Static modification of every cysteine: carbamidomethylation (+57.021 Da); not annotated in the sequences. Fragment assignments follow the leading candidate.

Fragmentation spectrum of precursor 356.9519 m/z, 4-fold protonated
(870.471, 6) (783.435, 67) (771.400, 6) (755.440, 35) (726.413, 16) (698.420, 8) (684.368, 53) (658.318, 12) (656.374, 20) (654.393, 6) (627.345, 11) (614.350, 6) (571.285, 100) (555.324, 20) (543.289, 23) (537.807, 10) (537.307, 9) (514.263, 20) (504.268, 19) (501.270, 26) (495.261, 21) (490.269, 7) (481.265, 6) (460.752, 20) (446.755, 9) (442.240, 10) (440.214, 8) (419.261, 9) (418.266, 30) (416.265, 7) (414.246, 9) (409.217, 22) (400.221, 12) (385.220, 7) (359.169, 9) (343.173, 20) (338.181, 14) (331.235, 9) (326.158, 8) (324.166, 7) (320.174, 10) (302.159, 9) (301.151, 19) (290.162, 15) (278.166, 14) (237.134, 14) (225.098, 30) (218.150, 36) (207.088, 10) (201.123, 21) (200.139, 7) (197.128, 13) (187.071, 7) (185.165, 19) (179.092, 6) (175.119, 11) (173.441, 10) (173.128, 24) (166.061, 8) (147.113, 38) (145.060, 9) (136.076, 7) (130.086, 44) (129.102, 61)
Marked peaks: 129.102 y1-H2O, 130.086 y1-NH3, 145.060 b2, 147.113 y1, 200.139 y2-H2O, 201.123 y2-NH3, 218.150 y2, 278.166 y5++, 320.174 int HSL-H2O, 324.166 int VHS, 331.235 y3, 338.181 int HSL, 343.173 int GER, 385.220 int ERV, 409.217 int HSLA, 418.266 y4, 442.240 int GERV, 495.261 b9-H2O++, 504.268 b9++, 514.263 int ERVE, 537.307 y5-H2O, 555.324 y5, 654.393 y6, 658.318 b6, 771.400 b7, 870.471 b8
Best candidate: SGERVEIVHSLAK (99%)
Modified residues: none | Molecular formula: C61H105N19O20 | Error: +0.1 ppm | Share of listed intensity explained: 41% | Source protein: Aspartate--ammonia ligase (asnA, P58824) | Residues: 65-77 | Species: Fusobacterium nucleatum | Measured neutral mass: 1423.778 Da | Order not shown by the fragments: S1-G2, E3-E6

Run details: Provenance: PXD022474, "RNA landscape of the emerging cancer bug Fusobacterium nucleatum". The sample was taken from Fusobacterium nucleatum subsp. nucleatum ATCC 23726. Sample details: strain: ATCC 23726. The protease here was trypsin. Peptides were fragmented with HCD and the spectra were recorded on Orbitrap Fusion.